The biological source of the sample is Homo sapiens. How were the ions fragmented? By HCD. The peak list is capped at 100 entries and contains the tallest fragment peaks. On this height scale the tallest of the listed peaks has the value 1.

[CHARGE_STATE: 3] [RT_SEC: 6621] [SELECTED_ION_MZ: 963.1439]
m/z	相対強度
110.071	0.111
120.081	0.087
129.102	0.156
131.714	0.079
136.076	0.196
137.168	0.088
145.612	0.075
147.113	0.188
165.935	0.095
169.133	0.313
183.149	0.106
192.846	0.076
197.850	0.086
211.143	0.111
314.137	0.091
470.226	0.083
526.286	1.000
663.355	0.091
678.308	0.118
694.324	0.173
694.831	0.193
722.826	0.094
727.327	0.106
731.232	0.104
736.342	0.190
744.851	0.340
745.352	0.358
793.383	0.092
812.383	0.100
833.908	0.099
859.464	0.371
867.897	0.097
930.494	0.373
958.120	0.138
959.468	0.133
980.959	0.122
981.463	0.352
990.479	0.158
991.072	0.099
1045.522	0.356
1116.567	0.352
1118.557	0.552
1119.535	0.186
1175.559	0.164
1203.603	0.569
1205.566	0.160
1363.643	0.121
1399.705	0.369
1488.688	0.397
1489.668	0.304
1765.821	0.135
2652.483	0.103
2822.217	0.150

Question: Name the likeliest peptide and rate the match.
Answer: {"PLETRTYEQGPDTPVSADAPVHPPALE": "99%"}

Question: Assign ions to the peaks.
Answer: 110.07 -> imm H; 136.08 -> imm Y; 183.15 -> a2; 211.14 -> b2; 526.29 -> y5; 663.36 -> y6; 694.32 -> b12++; 694.83 -> b12++ iso1; 736.34 -> b13-NH3++; 744.85 -> b13++; 745.35 -> b13++ iso1; 793.38 -> b14++; 833.91 -> b15-H2O++; 859.46 -> y8; 930.49 -> y9; 990.48 -> b8; 1045.52 -> y10; 1116.57 -> y11; 1118.56 -> b9; 1175.56 -> b10; 1203.60 -> y12; 1399.71 -> y14; 1488.69 -> b13

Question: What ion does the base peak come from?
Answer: The peak at m/z 526.286 is y5: the last 5 residues (PPALE), charge 1+.

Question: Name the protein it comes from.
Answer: AMP deaminase 2 (AMPD2, Q01433), residues 223 to 249.

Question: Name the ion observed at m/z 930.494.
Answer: The peak at m/z 930.494 is the ion y9, which here means the last 9 residues (APVHPPALE), charge 1+.